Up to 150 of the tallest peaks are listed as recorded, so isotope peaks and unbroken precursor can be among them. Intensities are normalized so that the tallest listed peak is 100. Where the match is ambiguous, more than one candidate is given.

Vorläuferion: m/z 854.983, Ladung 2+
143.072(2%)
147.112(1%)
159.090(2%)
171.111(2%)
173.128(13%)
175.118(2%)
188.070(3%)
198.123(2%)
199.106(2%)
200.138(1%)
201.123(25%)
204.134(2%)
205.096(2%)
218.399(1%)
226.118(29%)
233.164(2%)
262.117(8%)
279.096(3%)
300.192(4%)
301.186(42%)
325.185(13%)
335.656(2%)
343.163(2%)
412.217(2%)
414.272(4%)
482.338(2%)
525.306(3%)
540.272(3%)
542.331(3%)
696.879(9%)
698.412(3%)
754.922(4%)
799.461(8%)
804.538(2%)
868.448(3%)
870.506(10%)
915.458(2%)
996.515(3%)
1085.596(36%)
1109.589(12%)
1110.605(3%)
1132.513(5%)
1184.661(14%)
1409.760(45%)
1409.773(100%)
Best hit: SLVPQVSQATGVQLPGK
Estimated confidence: near certain
Other possibilities: none found
Chemical formula: C75H129N21O24
Share of listed intensity explained: 74%
Bond coverage: 12 of 16
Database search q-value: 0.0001
Species: Homo sapiens
What each peak is: 147.112 y(1), 173.128 a(2), 198.123 internal PQ-28, 201.123 b(2), 204.134 y(2), 226.118 internal PQ, 300.192 b(3), 301.186 y(3), 325.185 internal VPQ, 412.217 internal PQVS, 414.272 y(4), 525.306 b(5), 542.331 y(5), 696.879 y(14)-17^2+, 698.412 y(7), 754.922 y(15)^2+, 799.461 y(8), 870.506 y(9), 1085.596 y(11), 1184.661 y(12), 1409.773 y(14)

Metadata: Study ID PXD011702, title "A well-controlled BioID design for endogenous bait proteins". The sample originates from Homo sapiens. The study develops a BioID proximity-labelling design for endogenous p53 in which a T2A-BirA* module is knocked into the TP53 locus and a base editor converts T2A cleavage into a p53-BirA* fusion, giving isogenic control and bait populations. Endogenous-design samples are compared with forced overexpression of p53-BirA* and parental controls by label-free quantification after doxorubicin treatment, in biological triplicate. HCT116 cells, doxorubicin 1 µM and biotin 50 µM for 24 h, RIPA lysis, streptavidin bead enrichment of biotinylated proteins, on-bead trypsin digestion, label-free LC-MS/MS on Q Exactive (HCD). Experimental condition: strain: HCT116; material: cells; treatment: doxorubicin and biotin; dose: doxorubicin 1 µM; biotin 50 µM; time: 24 h; medium: McCoy's 5A with dialyzed FBS; extract: streptavidin enrichment of biotinylated proteins. Digestion protease: trypsin. Note that the instrument was Q Exactive. Charge deconvolution was applied to those fragments whose charge was readable.